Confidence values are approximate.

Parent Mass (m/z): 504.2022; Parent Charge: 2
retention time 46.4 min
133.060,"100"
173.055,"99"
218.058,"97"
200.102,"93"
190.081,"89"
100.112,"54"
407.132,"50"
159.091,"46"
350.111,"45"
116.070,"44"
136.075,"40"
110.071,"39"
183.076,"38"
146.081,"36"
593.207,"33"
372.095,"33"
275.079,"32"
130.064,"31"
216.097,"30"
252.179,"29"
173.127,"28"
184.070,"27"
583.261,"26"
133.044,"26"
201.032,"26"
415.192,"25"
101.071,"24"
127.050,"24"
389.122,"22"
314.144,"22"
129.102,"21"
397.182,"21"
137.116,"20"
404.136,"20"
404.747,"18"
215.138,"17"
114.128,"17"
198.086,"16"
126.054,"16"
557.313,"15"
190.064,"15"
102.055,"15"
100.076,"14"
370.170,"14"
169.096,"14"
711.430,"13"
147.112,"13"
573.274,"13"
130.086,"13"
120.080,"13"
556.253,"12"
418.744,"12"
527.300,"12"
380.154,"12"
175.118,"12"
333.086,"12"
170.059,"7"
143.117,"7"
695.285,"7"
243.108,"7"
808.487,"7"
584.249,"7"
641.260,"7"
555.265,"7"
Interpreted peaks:
y1 +N	133.060
y2 +G	190.081
y3 +C[Carbamidomethyl]	350.111
y4 +G	407.132
y5 +W	593.207
b2 +AQ	200.102
b3 +N	314.144
b4 +T	415.192
y2-NH3	173.055
y3-NH3	333.086
y4-H2O	389.122
b2-NH3	183.076
b4-H2O	397.182
b5-H2O	583.261
b5-NH3	584.249
b6-NH3	641.260
internal GC[Carbamidomethyl]-CO	190.064
internal NT-H2O	198.086
internal NT	216.097
internal GC[Carbamidomethyl]	218.058
internal QN	243.108
internal GC[Carbamidomethyl]G	275.079
internal WGC[Carbamidomethyl]	404.136
Q immonium	101.071
C(cam) immonium	133.044
W immonium	159.091
Peptide candidates:
- AQNTWGC[Carbamidomethyl]GN	very strong, 99%
Modified residues: carbamidomethylation on C7
Elemental formula: C40H58N14O15S
Intensity explained: 57%
Cleavages seen: 7 of 8
Organism: Homo sapiens
Measured neutral mass: 1006.390 Da

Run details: Organism(s): Homo sapiens. Subcellular fractionation (cytosol, nucleus, chromatin); SILAC light/medium/heavy mixed 1:1:1; methanol/chloroform precipitation; Lys-C/trypsin digestion; peptide fractionation into 12 fractions; EASY nLC-II C18 100 min gradient; Q Exactive top-10 HCD DDA. The sample: material: cultured cells; method: SILAC triplex (light, medium, heavy), Q Exactive HCD DDA; mixed cell types: embryonic stem cells, embryonic stem cell-derived MSC, bone marrow-derived MSC; extract: nuclear protein fraction; fraction: 10. Peptide fragmentation: HCD.